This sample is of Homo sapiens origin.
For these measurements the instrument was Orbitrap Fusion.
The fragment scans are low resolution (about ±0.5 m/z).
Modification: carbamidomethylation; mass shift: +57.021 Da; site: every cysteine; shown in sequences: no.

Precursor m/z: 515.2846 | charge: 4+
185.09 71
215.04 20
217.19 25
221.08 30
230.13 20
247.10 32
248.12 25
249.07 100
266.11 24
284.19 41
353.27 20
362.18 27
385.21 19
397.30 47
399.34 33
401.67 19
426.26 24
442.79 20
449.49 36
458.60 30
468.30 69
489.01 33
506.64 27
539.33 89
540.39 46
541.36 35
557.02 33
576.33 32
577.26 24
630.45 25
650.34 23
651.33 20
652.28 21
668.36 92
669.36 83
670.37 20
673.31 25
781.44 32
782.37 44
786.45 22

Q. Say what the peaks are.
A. {"y1 +R[Label:13C(6)15N(4)]": 185.09, "y2 +V": 284.19, "y3 +I": 397.30, "y4 +A": 468.30, "y5 +A": 539.33, "y6 +E": 668.36, "y7 +I": 781.44, "y12³⁺": 489.01, "y2-H2O": 266.11, "y6-H2O": 650.34, "b2-H2O": 247.10, "b10-H2O²⁺": 630.45}

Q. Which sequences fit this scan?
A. QK[Label:13C(6)15N(2)]VDDDR[Label:13C(6)15N(4)]K[Label:13C(6)15N(2)]HEIEAAIVR[Label:13C(6)15N(4)] (very high)

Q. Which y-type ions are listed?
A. y1, y2, y3, y4, y5, y6, y7 and y12.

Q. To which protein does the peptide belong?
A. Cullin-3 (CUL3, Q13618), residues 693 to 709.